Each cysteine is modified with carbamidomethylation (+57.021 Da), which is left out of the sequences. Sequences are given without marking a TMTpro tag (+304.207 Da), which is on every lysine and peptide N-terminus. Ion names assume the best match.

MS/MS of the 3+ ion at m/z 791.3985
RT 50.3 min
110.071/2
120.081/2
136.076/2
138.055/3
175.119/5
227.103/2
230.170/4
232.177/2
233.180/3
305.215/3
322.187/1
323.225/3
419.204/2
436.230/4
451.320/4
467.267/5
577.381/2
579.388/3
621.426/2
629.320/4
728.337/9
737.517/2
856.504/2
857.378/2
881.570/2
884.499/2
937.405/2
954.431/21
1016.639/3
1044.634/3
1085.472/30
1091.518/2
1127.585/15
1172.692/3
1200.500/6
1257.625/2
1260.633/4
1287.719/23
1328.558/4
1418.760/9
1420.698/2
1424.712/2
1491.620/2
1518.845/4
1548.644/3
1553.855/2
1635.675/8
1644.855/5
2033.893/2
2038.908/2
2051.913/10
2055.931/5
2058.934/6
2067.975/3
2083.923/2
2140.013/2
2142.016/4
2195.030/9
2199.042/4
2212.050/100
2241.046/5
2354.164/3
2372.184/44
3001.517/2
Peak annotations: y1 (175.119), y2 (322.187), y3 (436.230), y5 (728.337), y6 (857.378), y7 (954.431), y8 (1085.472), y9 (1200.500), y10 (1328.558), y11 (1491.620), y12 (1548.644), y13 (1635.675), b1 (737.517), b3 (881.570), b4 (1044.634), b5 (1172.692), b6 (1287.719), b7 (1418.760), b9 (1644.855), y3-NH3 (419.204), y7-NH3 (937.405), a4 (1016.639), precursor (2372.184), imm. F (120.081), imm. Y (136.076), tag ion (305.215)
Candidate peptides: {"KSGYQDMPEYENFR": "99%"}
PTMs: only the fixed ones; Chemical formula: C93[13C]14H160N22[15N]4O32S; Error: -1.1 ppm; Explained intensity: 46%; Cleavages seen: 12 of 13; Protein: Protein transport protein SEC23 (Sec23a, F7F6X6); Location: 669-682; Order not fixed by the main ion series: Y10-E11

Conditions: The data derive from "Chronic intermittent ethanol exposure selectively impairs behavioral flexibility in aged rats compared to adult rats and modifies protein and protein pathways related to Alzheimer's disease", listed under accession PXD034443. Species of origin: Rattus norvegicus. Experimental condition: material: hippocampus; time: aged (70 weeks old at start); tmt mix: ethanol gavage and water gavage rats; fraction: 1. Digestion enzyme: trypsin. The mass spectrometer was Q Exactive HF.